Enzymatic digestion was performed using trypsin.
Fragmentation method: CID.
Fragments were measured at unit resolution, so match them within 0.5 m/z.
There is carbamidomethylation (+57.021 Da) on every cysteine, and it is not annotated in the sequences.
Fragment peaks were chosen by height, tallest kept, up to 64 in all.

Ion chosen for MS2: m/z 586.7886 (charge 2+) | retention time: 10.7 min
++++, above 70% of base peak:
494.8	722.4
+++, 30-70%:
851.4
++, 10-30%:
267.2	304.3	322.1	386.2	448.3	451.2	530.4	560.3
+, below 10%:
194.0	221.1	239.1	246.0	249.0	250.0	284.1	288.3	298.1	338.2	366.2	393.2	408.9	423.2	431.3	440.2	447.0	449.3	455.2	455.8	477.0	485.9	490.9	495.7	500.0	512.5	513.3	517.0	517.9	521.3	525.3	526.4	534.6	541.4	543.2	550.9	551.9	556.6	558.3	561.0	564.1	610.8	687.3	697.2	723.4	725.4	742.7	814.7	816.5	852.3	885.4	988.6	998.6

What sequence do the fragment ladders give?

Precursor (2+) at m/z 586.7886: neutral mass 1171.563 Da.

Stepping through the y ions from the C-terminus, beginning from water plus a proton (19.018):
y2 288.3: +269.3 = a gap, perhaps L/I + R
y3 448.3: +160.0 = C(+57.02)
y5 722.4: +274.1 = a gap, perhaps C(+57.02) + N, or H + H
y6 851.4: +129.0 = E
Delta mass, final y ion to intact peptide (MH+): 321.2 = a stretch of undetermined residues

Start at 1.007 (a proton) and follow the b series from the N-terminus:
b 322.1: +321.1 = a stretch of undetermined residues
b 451.2: +129.1 = E
b 725.4: +274.2 = a gap, perhaps C(+57.02) + N, or H + H
b 885.4: +160.0 = C(+57.02)
b 998.6: +113.2 = L/I
Last b -> MH+ - H2O (whole peptide): 156.0 = R

The steps fix (321.1 Da)E(274.2 Da)CLR, where a mass stands for residues that they leave open. Read L as L or I.

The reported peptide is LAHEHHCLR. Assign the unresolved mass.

LAH weighs 321.180, for the gap of 321.1.
HH weighs 274.118, for the gap of 274.2.
Total: 1171.567 Da calculated, 1171.563 Da from the precursor.

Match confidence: 99%
Explained peaks: 288.3 is y2, 304.3 is b3-H2O, 322.1 is b3, 423.2 is a4, 431.3 is y3-NH3, 448.3 is y3, 449.3 is y3 M+1, 451.2 is b4, 494.8 is y7^2, 530.4 is y8^2, 560.3 is a5, 722.4 is y5, 723.4 is y5 M+1, 725.4 is b6, 851.4 is y6, 852.3 is y6 M+1, 885.4 is b7, 998.6 is b8